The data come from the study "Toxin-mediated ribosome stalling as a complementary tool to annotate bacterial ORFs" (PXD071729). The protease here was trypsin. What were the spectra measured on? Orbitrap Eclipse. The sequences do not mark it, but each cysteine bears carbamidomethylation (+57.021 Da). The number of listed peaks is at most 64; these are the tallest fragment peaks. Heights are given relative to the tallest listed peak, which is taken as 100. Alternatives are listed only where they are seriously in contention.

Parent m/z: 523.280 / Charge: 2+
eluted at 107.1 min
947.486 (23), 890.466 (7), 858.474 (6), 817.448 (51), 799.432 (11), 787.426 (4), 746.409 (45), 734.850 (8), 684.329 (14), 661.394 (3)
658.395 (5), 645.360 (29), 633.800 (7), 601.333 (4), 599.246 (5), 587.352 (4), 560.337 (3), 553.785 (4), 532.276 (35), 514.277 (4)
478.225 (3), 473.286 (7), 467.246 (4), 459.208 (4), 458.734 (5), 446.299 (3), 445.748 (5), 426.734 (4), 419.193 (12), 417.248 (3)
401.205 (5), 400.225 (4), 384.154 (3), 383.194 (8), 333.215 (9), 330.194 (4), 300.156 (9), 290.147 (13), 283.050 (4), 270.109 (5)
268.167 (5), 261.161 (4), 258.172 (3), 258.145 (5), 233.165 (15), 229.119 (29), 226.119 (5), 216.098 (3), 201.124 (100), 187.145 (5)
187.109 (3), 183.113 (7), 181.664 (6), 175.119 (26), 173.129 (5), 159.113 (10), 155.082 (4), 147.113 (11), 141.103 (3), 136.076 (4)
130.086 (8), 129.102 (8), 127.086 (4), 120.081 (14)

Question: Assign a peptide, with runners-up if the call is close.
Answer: DLATLLEDR (99%)

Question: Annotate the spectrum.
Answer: 175.119 (y1), 201.124 (a2), 229.119 (b2), 290.147 (y2), 300.156 (b3), 383.194 (b4-H2O), 400.225 (y7-H2O^2+), 401.205 (b4), 419.193 (y3), 514.277 (prec-H2O^2+), 532.276 (y4), 645.360 (y5), 746.409 (y6), 799.432 (y7-H2O), 817.448 (y7)
Likely co-fragmented peptide: SVALIPQAEAAVIER [z=3] - 187.109 (b2), 258.145 (b3), 417.248 (y3), 587.352 (y5), 658.395 (y6), 858.474 (y8)